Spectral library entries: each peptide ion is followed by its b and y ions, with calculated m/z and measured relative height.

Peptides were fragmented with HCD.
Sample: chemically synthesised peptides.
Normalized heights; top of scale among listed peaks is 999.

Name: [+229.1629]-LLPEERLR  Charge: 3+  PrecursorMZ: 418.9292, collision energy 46
peak(799.442, 50) "y6"
peak(702.389, 10) "y5"
peak(682.434, 20) "b4"
peak(573.347, 30) "y4"
peak(456.767, 30) "y7 2+"
peak(456.338, 420) "b2"
peak(444.304, 20) "y3"
peak(400.225, 140) "y6 2+"
peak(343.254, 999) "b1"
peak(288.203, 270) "y2"
peak(287.177, 180) "y4 2+"
peak(222.656, 100) "y3 2+"
peak(175.119, 509) "y1"

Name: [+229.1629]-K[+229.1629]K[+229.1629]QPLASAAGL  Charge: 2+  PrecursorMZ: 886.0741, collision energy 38
peak(1353.918, 40) "b6"
peak(1282.881, 50) "b5"
peak(1184.720, 50) "y10"
peak(1072.745, 120) "b3"
peak(944.686, 60) "b2"
peak(820.527, 270) "b10 2+"
peak(792.016, 460) "b9 2+"
peak(756.497, 759) "b8 2+"
peak(720.979, 999) "b7 2+"
peak(699.404, 20) "y8"
peak(677.463, 789) "b6 2+"
peak(641.944, 699) "b5 2+"
peak(587.428, 130) "b1"
peak(260.160, 40) "y3"
peak(189.123, 60) "y2"
peak(132.102, 30) "y1"

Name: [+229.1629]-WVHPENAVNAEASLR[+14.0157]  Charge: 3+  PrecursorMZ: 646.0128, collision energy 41
peak(1284.654, 20) "y12"
peak(1187.601, 30) "y11"
peak(1058.559, 80) "y10"
peak(944.516, 60) "y9"
peak(873.479, 100) "y8"
peak(774.410, 280) "y7"
peak(660.367, 140) "y6"
peak(652.377, 699) "b3"
peak(638.835, 20) "b9 2+"
peak(589.330, 100) "y5"
peak(581.814, 20) "b8 2+"
peak(532.280, 190) "b7 2+"
peak(515.318, 999) "b2"
peak(496.761, 350) "b6 2+"
peak(460.288, 210) "y4"
peak(439.740, 240) "b5 2+"
peak(416.250, 759) "b1"
peak(389.251, 80) "y3"
peak(375.218, 40) "b4 2+"
peak(326.692, 260) "b3 2+"
peak(302.219, 30) "y2"
peak(189.135, 360) "y1"